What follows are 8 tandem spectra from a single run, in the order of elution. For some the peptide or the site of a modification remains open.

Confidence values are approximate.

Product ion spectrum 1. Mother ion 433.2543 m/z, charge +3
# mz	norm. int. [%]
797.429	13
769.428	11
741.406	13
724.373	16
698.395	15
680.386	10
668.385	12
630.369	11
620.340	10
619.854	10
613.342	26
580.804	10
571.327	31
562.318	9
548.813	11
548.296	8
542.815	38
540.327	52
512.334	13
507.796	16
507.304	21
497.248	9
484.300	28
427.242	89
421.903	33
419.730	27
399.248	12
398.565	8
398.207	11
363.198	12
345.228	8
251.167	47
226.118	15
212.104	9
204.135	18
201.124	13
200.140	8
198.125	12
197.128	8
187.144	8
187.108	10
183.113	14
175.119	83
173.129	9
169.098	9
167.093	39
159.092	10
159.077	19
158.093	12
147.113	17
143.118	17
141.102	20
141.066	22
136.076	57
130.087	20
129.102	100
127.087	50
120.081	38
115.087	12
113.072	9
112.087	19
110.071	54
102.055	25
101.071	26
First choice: (cam)-RAAALQEGLRR, 60%
Observed mass: 1296.741 Da
Identified fragments:
ion	m/z
y1	175.119
y4^2+	251.167
y5	630.369
y10^2+	542.815
b4	427.242
b5	540.327
b6	668.385
b7	797.429
b10^2+	562.318
y1-17	158.093
y4-17	484.300
y5-17	613.342
y6-17	741.406
a4	399.248
a5	512.334
a7	769.428
immonium Q	101.071
immonium E	102.055
immonium R-17	112.087

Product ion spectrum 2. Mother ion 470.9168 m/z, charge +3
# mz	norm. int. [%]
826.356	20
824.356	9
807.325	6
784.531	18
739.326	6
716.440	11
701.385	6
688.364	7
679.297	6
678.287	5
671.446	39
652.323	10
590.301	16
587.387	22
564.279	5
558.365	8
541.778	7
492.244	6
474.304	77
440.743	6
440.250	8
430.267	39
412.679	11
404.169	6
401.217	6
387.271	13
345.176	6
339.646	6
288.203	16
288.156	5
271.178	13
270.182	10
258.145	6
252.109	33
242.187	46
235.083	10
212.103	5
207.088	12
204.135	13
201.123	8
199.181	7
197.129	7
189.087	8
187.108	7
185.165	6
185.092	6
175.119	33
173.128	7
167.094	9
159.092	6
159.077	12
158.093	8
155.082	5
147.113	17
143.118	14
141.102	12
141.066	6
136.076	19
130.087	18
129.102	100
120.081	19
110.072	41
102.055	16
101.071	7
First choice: KNH(cam)EEEISVLR, 35% or KNHE(cam)EEISVLR, 20% or KNHEE(cam)EISVLR, 20%
Observed mass: 1409.729 Da
Identified fragments (top candidate):
ion	m/z
y1	175.119
y2	288.203
y3	387.271
y4	474.304
y5	587.387
y6	716.440
b6	824.356
b6^2+	412.679
y1-17	158.093
y2-17	271.178
b5-17	678.287
b5-17^2+	339.646
b6-17	807.325
b6-17^2+	404.169
immonium E	102.055
immonium H	110.072

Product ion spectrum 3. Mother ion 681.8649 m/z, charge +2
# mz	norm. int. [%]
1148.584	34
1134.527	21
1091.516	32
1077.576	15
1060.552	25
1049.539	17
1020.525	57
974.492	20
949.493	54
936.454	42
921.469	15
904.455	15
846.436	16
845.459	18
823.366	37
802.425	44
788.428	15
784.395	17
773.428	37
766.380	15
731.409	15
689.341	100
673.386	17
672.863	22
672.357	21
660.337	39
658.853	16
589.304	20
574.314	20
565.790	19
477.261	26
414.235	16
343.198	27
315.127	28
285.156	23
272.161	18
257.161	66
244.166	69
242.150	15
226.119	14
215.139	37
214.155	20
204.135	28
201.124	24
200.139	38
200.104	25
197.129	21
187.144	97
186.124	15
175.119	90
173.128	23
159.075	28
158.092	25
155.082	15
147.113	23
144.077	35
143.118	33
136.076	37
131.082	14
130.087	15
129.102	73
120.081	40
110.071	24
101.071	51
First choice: TIQAFLPDMK(carb)R, 90%
Precursor error: +2.0 ppm | Bond coverage: 7 of 10 | Observed mass: 1361.715 Da | Order not shown by the fragments: T1-I2, P7-D8, M9-K10
Identified fragments:
ion	m/z
y1	175.119
y3	477.261
y5	689.341
y6	802.425
y7	949.493
y8	1020.525
y9	1148.584
b2	215.139
b3	343.198
b4	414.235
y1-17	158.092
y9-18^2+	565.790
b2-18	197.129
a2	187.144
precursor-18^2+	672.863
immonium Q	101.071
immonium F	120.081

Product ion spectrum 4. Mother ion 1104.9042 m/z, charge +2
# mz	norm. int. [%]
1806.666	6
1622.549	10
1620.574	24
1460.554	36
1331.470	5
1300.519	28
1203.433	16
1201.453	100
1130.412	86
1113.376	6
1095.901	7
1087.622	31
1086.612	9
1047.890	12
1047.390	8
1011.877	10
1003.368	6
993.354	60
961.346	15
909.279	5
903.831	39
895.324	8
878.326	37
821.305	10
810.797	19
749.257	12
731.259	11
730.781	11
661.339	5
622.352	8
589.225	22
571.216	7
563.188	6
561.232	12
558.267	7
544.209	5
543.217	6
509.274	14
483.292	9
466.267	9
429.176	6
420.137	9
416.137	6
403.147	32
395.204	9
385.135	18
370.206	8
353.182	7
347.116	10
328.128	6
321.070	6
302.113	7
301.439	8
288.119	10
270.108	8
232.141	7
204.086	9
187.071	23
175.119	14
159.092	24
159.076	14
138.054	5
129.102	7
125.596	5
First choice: none found
Observed mass: 2207.794 Da

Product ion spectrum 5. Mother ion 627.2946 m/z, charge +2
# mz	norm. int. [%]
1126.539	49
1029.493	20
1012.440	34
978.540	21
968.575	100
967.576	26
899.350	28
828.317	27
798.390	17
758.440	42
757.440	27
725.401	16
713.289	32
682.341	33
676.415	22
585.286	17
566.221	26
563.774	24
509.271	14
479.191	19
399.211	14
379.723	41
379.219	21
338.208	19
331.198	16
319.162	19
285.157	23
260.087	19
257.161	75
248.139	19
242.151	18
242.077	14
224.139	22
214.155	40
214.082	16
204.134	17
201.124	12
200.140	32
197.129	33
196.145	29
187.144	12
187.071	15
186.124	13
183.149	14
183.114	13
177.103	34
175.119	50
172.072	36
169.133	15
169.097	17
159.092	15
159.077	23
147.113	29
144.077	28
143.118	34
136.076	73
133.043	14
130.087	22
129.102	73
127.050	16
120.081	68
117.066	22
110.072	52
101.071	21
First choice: QLLADFSC(cam)D(cam)K, 75%
Observed mass: 1252.575 Da
Identified fragments:
ion	m/z
y1	147.113
y2	319.162
y3	479.191
y4	566.221
y5	713.289
y6	828.317
y7	899.350
y8	1012.440
b2	242.151
y1-18	129.102
y1-17	130.087
b2-18	224.139
b3-17	338.208
a1	101.071
a2	214.155
immonium F	120.081
immonium C(cam)	133.043

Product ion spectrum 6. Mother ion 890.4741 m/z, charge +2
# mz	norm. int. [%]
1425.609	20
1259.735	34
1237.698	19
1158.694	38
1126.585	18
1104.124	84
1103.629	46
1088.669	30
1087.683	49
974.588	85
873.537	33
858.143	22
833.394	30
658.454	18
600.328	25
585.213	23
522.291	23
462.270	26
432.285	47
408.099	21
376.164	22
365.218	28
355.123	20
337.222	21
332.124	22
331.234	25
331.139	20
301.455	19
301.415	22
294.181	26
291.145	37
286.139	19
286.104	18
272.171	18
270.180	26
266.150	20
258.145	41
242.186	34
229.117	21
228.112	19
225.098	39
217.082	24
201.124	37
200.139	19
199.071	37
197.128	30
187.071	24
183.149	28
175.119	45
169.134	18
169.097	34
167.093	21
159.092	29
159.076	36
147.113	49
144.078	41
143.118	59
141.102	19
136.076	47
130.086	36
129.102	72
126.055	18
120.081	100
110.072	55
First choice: ESSSETALTSQLLTALK isolated at M+1, 99%
Bond coverage: 10 of 16 | Observed mass: 1778.934 Da (M+1 peak) | Order not shown by the fragments: E1-S2, S3-E5, S10-Q11, A15-L16
Identified fragments:
ion	m/z
y1	147.113
y3	331.234
y4	432.285
y6	658.454
y8	873.537
y9	974.588
y10	1087.683
y11	1158.694
y12	1259.735
b2	217.082
y1-18	129.102
y1-17	130.086
y2-18	242.186
b2-18	199.071
b3-18	286.104

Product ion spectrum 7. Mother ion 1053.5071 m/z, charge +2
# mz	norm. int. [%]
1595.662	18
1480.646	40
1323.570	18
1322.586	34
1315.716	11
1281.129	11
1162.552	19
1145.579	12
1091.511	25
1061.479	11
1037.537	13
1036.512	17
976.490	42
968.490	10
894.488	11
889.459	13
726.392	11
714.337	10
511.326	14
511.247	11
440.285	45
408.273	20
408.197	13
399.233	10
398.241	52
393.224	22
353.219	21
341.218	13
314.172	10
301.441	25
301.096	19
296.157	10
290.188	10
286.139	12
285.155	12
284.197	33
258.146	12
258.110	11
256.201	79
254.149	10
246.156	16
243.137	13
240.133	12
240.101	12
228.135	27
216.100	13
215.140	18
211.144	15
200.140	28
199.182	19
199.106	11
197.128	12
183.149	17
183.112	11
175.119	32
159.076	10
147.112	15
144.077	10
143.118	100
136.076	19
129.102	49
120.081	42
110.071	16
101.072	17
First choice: (cam)-LLNLDGTC(cam)ADSYSFVFAR, 70%
Observed mass: 2105.000 Da
Identified fragments:
ion	m/z
y1	175.119
y2	246.156
y3	393.224
y6	726.392
y7	889.459
y8	976.490
y9	1091.511
y10	1162.552
y11	1322.586
y13	1480.646
y14	1595.662
b2	284.197
b3	398.241
b4	511.326
a1	143.118
a2	256.201
int GT	159.076
int LN-28	200.140
int LN	228.135
int LDG	286.139
int LNL	341.218
immonium F	120.081
immonium Y	136.076

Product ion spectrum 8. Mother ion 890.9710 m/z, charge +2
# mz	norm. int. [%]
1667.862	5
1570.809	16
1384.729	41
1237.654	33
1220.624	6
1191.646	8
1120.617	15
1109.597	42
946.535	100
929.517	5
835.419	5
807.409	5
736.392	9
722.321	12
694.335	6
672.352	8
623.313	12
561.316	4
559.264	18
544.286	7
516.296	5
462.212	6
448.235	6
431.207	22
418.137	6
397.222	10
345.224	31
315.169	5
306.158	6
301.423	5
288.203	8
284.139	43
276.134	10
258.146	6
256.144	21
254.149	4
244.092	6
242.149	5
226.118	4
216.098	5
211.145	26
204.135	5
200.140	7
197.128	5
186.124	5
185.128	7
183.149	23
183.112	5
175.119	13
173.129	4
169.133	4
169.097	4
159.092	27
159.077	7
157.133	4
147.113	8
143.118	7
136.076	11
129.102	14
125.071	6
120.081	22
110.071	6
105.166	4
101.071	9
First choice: IPWFQYPIIYD(cam)IR, 65%
Observed mass: 1779.927 Da
Identified fragments:
ion	m/z
y1	175.119
y2	288.203
y4	623.313
y5	736.392
y7	946.535
y8	1109.597
y9	1237.654
y10	1384.729
y11	1570.809
y12	1667.862
b2	211.145
b3	397.222
b4	544.286
b5	672.352
b6	835.419
y7-17	929.517
y9-17	1220.624
a2	183.149
a4	516.296
int PW-28	256.144
int FQ	276.134
int PW	284.139
int PWF	431.207
int WFQ	462.212
int PWFQ	559.264
immonium Q	101.071
immonium F	120.081
immonium Y	136.076
immonium W	159.092

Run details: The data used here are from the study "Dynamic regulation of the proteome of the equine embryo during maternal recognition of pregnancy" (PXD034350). Sample species: Equus caballus. The study examines how the proteome and transcriptome of the equine embryo change during maternal recognition of pregnancy. Embryos were collected by uterine flushing from mares on days 10 to 13 after ovulation, and proteins were compared mainly between small (≤5 mm) and large (≥7 mm) embryos. Sample conditions: material: embryo (conceptus). Proteolytic enzyme: trypsin. Mass spectrometer Q Exactive HF, fragmentation HCD.